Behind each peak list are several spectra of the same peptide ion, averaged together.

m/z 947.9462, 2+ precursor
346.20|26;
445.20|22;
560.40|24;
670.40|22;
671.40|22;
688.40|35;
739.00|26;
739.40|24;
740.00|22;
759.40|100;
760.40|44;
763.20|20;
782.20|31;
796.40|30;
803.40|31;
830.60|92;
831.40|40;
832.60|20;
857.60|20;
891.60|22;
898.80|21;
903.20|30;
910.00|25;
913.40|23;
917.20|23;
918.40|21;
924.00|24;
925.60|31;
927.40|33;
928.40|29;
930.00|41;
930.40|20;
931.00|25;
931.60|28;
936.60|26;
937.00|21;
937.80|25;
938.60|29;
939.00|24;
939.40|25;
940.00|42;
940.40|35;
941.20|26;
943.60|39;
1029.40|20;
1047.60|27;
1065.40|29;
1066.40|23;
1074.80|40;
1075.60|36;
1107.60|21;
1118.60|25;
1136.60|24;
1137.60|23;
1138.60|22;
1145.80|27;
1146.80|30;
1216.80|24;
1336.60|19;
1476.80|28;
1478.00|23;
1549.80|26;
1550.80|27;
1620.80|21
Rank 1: DESSPYAAMLAAQDVAQK
Certainty: confident, 99%
PTMs: none; Calculated mass: 1893.8778 Da; Share of listed intensity explained: 47%
Peak labels:
* 346.20 = y3
* 445.20 = y4
* 560.40 = y5
* 670.40 = y6-18
* 671.40 = y6-17
* 688.40 = y6
* 739.00 = y14(2+)
* 759.40 = y7
* 760.40 = y7 isotope
* 803.40 = b8-18
* 830.60 = y8
* 831.40 = y8 isotope
* 943.60 = y9
* 1047.60 = b10-18
* 1065.40 = b10
* 1066.40 = b10 isotope
* 1074.80 = y10
* 1118.60 = b11-18
* 1136.60 = b11
* 1145.80 = y11
* 1216.80 = y12
* 1476.80 = y14
* 1478.00 = y14 isotope
* 1549.80 = b15
* 1550.80 = b15 isotope
* 1620.80 = b16

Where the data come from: The sample was taken from Danio rerio. Fragmentation mode: CID. Expect fragment mass errors of up to 0.5 m/z.